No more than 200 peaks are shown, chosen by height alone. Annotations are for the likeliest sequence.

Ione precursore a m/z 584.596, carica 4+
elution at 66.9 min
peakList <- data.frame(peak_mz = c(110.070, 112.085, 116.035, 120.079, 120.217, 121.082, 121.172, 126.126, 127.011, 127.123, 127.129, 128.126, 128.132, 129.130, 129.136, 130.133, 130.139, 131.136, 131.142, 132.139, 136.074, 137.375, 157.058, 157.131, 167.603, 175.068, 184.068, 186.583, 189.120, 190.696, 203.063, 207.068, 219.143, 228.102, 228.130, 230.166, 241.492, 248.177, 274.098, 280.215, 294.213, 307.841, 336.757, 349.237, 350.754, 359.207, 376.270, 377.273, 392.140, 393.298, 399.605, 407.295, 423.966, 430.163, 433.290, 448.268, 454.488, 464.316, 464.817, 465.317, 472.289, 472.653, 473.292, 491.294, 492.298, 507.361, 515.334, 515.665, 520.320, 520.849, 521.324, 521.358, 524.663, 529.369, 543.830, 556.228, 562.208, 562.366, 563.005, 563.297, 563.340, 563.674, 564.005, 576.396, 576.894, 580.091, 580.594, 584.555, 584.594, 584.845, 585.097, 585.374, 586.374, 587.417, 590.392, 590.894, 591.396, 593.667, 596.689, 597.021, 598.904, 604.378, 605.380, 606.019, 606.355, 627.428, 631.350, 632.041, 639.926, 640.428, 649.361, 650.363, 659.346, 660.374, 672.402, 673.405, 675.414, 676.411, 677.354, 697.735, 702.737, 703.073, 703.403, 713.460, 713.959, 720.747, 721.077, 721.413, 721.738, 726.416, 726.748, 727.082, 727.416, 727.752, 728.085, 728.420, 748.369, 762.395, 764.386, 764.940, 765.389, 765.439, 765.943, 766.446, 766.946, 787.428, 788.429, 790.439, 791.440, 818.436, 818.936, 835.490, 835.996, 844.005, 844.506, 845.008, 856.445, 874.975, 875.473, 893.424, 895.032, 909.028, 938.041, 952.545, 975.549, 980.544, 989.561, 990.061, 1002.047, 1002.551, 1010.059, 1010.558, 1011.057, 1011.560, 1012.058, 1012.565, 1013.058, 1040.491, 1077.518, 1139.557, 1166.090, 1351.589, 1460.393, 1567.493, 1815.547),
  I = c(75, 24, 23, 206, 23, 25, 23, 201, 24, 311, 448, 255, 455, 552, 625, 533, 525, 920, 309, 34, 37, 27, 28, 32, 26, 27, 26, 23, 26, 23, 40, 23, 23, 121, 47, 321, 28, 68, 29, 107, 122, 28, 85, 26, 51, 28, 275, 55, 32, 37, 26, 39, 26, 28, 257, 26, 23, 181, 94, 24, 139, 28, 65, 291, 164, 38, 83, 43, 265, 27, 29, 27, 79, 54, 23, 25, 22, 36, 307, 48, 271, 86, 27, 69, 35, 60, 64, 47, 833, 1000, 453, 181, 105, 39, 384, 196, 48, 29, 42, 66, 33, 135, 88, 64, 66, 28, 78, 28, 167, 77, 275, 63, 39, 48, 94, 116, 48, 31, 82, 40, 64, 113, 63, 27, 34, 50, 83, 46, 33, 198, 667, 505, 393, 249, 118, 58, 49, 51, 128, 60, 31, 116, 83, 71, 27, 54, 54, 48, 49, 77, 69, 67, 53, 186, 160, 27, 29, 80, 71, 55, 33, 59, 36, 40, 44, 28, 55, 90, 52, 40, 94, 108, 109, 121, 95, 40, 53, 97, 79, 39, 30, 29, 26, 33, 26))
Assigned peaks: 376.270 [y1] | 433.290 [y2] | 520.320 [y3] | 649.361 [y4] | 764.386 [y5] | 893.424 [y6] | 1040.491 [y7] | 1139.557 [y8] | 818.436 [y12²⁺] | 874.975 [y13²⁺] | 587.417 [b1] | 294.213 [b1²⁺] | 350.754 [b2²⁺] | 407.295 [b3²⁺] | 464.316 [b4²⁺] | 598.904 [b6²⁺] | 399.605 [b6³⁺] | 524.663 [b9³⁺] | 844.005 [b10²⁺] | 563.005 [b10³⁺] | 606.019 [b11³⁺] | 980.544 [b13²⁺] | 631.350 [y4-H2O] | 590.392 [b6-NH3²⁺] | 639.926 [b7-NH3²⁺] | 713.460 [b8-NH3²⁺] | 835.490 [b10-NH3²⁺] | 580.091 [p-H2O⁴⁺] | 584.594 [p⁴⁺] | 228.130 [int LN] | 274.098 [int ESG] | 392.140 [int FED] | 112.085 [immonium R-NH3] | 120.079 [immonium F] | 230.166 [tag ion] | 126.126 [tag reporter] | 127.123 [tag reporter] | 127.129 [tag reporter] | 128.126 [tag reporter] | 128.132 [tag reporter] | 129.130 [tag reporter] | 129.136 [tag reporter] | 130.133 [tag reporter] | 130.139 [tag reporter] | 131.136 [tag reporter] | 131.142 [tag reporter] | 121.082 [immonium F M+1] | 132.139 [tag reporter M+1] | 377.273 [y1 M+1] | 464.817 [b4²⁺ M+1] | 465.317 [b4²⁺ M+2] | 521.324 [y3 M+1] | 563.340 [b10³⁺ M+1] | 563.674 [b10³⁺ M+2] | 564.005 [b10³⁺ M+3] | 584.845 [p⁴⁺ M+1] | 585.097 [p⁴⁺ M+2] | 590.894 [b6-NH3²⁺ M+1] | 591.396 [b6-NH3²⁺ M+2] | 606.355 [b11³⁺ M+1] | 640.428 [b7-NH3²⁺ M+1] | 650.363 [y4 M+1] | 713.959 [b8-NH3²⁺ M+1] | 765.389 [y5 M+1] | 818.936 [y12²⁺ M+1] | 835.996 [b10-NH3²⁺ M+1] | 844.506 [b10²⁺ M+1] | 845.008 [b10²⁺ M+2] | 875.473 [y13²⁺ M+1]
First choice: [TMT6plex]-K[TMT6plex]ILNLRVFEDESGK[TMT6plex]
Probability: 99%
Calculated monoisotopic mass: 2334.3880 Da | Matched intensity: 61% | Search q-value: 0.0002 | Protein: D-aminoacyl-tRNA deacylase 1 (Dtd1, Q9DD18) | Position in protein: 48-61 | Species: Mus musculus | Neutral mass: 2334.355 Da | Residues the ladder does not order: L5-R6

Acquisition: In terms of species, the sample is from Mus musculus. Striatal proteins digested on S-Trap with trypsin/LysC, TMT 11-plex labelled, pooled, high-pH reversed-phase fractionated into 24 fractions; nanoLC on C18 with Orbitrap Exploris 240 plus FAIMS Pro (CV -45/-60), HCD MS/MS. Sample details: run type: fraction series; material: striatum; mixed conditions: vehicle + L-dopa and sitagliptin + L-dopa; fraction: fraction 03. Proteins were subjected to digestion with trypsin. Fragmentation was carried out by HCD, with Orbitrap Exploris 240 as the instrument.